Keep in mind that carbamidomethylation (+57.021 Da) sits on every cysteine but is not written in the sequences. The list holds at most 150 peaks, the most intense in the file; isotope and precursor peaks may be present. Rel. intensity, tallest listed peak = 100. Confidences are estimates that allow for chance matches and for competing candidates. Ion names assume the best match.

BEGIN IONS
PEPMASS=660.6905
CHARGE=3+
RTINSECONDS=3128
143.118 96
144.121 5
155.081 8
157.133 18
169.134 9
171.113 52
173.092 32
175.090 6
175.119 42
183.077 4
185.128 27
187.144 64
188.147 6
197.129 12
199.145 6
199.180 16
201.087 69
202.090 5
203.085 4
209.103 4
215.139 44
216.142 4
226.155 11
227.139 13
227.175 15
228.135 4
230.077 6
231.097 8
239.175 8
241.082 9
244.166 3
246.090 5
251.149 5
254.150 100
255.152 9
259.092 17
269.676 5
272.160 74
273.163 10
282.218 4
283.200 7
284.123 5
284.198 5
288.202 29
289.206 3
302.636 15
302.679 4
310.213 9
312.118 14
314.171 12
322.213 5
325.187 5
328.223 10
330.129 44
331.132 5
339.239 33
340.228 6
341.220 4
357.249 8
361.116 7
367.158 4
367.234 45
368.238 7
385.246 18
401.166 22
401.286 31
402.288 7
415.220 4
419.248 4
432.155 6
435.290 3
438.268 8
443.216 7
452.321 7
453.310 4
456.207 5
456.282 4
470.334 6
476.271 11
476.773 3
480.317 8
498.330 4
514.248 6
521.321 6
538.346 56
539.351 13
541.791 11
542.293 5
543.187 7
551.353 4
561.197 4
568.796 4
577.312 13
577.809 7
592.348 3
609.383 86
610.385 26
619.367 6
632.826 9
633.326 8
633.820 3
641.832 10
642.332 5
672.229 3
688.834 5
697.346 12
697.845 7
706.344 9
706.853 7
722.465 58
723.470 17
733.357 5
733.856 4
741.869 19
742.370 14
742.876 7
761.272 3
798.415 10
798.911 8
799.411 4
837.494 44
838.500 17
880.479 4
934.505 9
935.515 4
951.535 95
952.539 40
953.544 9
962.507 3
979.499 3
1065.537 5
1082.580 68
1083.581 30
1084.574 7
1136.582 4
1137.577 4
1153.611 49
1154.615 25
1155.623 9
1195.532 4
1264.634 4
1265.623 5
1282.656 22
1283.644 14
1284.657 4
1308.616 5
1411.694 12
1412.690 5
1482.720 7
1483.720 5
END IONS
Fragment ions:
y1: 175.119
y2: 288.202
y3: 401.286
y4: 538.346
y4++: 269.676
y5: 609.383
y6: 722.465
y7: 837.494
y7++: 419.248
y8: 951.535
y8++: 476.271
y9: 1082.580
y9++: 541.791
y10: 1153.611
y10++: 577.312
y11: 1282.656
y11++: 641.832
y12: 1411.694
y13++: 741.869
y14++: 798.415
b2: 171.113
b3: 272.160
b4: 385.246
b5: 498.330
y4-NH3: 521.321
y8-NH3: 934.505
y10-NH3: 1136.582
y10-NH3++: 568.796
y11-H2O: 1264.634
y11-NH3: 1265.623
y11-H2O++: 632.826
y12-H2O++: 697.346
y13-NH3++: 733.357
b3-H2O: 254.150
b4-H2O: 367.234
b5-H2O: 480.317
b6-H2O: 551.353
b9-H2O: 880.479
a2: 143.118
a3: 244.166
a4: 357.249
a5: 470.334
int LA-CO: 157.133
int AE-CO: 173.092
int AM-CO: 175.090
int AE-H2O: 183.077
int LA: 185.128
int LT-CO: 187.144
int LT-H2O: 197.129
int LL-CO: 199.180
int AE: 201.087
int AM: 203.085
int AH: 209.103
int LT: 215.139
int LL: 227.175
int ND: 230.077
int EE-CO: 231.097
int EE-H2O: 241.082
int MN: 246.090
int HL: 251.149
int EE: 259.092
int LTL-H2O: 310.213
int AEE-H2O: 312.118
int LAE: 314.171
int LTL: 328.223
int AEE: 330.129
int MND: 361.116
int AEEA: 401.166
int AMND: 432.155
int LAEE: 443.216
a2 iso1: 144.121
int LT-CO iso1: 188.147
int AE iso1: 202.090
int LT iso1: 216.142
b3-H2O iso1: 255.152
b3 iso1: 273.163
y2 iso1: 289.206
int AEE iso1: 331.132
b4-H2O iso1: 368.238
y3 iso1: 402.288
y8++ iso1: 476.773
y4 iso1: 539.351
y9++ iso1: 542.293
y10++ iso1: 577.809
y5 iso1: 610.385
y11-H2O++ iso1: 633.326
y11++ iso1: 642.332
y12-H2O++ iso1: 697.845
y6 iso1: 723.470
y13-NH3++ iso1: 733.856
y13++ iso1: 742.370
y13++ iso2: 742.876
y14++ iso1: 798.911
y14++ iso2: 799.411
y7 iso1: 838.500
y8-NH3 iso1: 935.515
y8 iso1: 952.539
y8 iso2: 953.544
y9 iso1: 1083.581
y10-NH3 iso1: 1137.577
y10 iso1: 1154.615
y10 iso2: 1155.623
y12 iso1: 1412.690
Assignment: GLTLLAEEAMNDIAHLLR (firm, 99%)
PTMs: none; Theoretical neutral mass: 1979.0510 Da; Precursor error: -0.7 ppm; Intensity explained: 87%; Protein: fumarate hydratase (EmuJ_000256500, A0A087W2H9); Precursor neutral mass: 1979.050 Da; Residues the ladder does not order: G1-L2

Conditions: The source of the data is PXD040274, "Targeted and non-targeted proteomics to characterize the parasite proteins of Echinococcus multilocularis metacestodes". The specimen is from Echinococcus multilocularis. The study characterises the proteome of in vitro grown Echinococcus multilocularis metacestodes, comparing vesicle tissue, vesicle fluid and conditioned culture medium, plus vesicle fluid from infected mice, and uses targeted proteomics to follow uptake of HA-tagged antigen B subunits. Experimental condition: material: metacestode vesicle tissue; method: nanoLC C18, Q Exactive, data-dependent label-free. The protease here was trypsin. Tandem mass spectra were obtained by HCD.